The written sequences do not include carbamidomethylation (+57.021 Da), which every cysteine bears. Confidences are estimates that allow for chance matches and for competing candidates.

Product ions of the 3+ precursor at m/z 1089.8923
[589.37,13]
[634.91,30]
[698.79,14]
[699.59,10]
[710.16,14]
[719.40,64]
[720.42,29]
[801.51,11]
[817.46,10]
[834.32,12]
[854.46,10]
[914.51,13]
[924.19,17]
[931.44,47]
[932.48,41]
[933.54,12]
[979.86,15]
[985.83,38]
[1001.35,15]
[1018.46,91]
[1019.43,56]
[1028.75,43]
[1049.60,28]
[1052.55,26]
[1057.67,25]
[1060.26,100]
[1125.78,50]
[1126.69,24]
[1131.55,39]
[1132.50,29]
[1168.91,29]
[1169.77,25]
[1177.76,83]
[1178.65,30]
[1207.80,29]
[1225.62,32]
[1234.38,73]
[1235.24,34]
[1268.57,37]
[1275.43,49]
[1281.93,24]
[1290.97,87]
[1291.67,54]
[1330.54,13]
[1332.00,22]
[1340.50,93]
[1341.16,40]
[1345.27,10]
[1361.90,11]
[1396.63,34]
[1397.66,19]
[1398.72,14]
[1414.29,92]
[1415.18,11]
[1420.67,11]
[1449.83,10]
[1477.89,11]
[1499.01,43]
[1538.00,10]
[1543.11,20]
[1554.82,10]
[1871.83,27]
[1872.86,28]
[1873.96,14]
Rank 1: LAEQFVLLNLVYETTDKHLSPDGQYVPR, carrying a sodium ion in place of a proton (+21.982 Da) at an undetermined site
How sure: 0.90
Organism: Homo sapiens
Interpreted peaks: 719.40 is y6; 834.32 is y7 +D; 931.44 is y8 +P; 1018.46 is y9 +S; 1131.55 is y10 +L; 1268.57 is y11 +H; 634.91 is y11^2; 1396.63 is y12 +K; 698.79 is y12^2; 1177.76 is y20^2; 1234.38 is y21^2 +L; 1290.97 is y22^2 +L; 1340.50 is y23^2 +V; 1477.89 is y25^2 +QF; 985.83 is y25^3; 1028.75 is y26^3 +E; 1052.55 is y27^3 +A; 589.37 is b5; 801.51 is b7 +VL; 914.51 is b8 +L; 1871.83 is b16; 1125.78 is b19^2 +KHL; 1275.43 is b22^2 +SPD; 1499.01 is b26^2; 1001.35 is y9-NH3; 1060.26 is b18-H2O^2; 817.46 is b14^2 or y7-NH3; 720.42 is y6+i; 1019.43 is y9+i; 1132.50 is y10+i; 1397.66 is y12+i; 1872.86 is b16+i

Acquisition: Organism: Homo sapiens. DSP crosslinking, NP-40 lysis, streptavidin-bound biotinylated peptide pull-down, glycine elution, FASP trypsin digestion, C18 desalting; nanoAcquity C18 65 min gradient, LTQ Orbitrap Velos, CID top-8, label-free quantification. Sample details: strain: T47D; material: cell lysate pull-down eluate; medium: DMEM high glucose with 10% fetal bovine serum. Proteins were subjected to digestion with trypsin. Note that the instrument was LTQ Orbitrap Velos. Fragments were measured at unit resolution, so match them within 0.5 m/z.